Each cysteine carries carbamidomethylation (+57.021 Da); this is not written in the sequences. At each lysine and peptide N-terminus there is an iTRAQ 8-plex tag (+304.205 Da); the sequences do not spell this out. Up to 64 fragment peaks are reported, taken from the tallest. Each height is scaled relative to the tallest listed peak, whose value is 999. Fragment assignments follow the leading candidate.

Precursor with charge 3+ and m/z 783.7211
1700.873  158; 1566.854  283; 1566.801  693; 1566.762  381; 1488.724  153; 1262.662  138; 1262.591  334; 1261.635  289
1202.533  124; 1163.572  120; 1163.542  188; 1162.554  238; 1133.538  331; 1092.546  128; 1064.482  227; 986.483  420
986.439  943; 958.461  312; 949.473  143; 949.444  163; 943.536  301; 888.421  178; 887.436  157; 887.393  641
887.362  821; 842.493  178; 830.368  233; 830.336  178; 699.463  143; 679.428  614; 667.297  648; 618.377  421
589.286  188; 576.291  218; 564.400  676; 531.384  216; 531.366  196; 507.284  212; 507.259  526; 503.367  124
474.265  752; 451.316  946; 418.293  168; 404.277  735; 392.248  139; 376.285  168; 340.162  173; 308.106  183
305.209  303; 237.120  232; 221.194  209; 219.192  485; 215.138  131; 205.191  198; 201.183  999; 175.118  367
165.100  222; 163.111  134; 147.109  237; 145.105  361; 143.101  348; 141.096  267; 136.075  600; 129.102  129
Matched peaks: y1 = 451.316 | y2 = 564.400 | y3 = 679.428 | y4 = 842.493 | y5 = 943.536 | b1 = 392.248 | b3 = 667.297 | b4 = 830.368 | b5 = 887.393 | b6 = 986.439 | b7 = 1133.538 | a6 = 958.461 | immonium Y = 136.075
Best candidate: SDCYGVFCLTYDLK
Certainty: 0.99
Other possibilities: none found
Modifications: only the fixed ones | Molecular formula: C91[13C]14H161N23[15N]2O31S2 | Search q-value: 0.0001
Probably mixed in: VVDMVEDVAER (2+), giving y1 = 175.118 | y4 = 474.265 | b3 = 618.377 | b7 = 1092.546 | b9 = 1262.662

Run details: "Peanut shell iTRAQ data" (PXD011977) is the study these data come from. Sample: Arachis hypogaea. Conditions of this sample: run type: fraction series; material: shell; extract: high-pH reversed-phase peptide fraction; itraq channels: mixed treatment conditions. Digestion was done with trypsin. The experiment used TripleTOF 5600 as its mass spectrometer.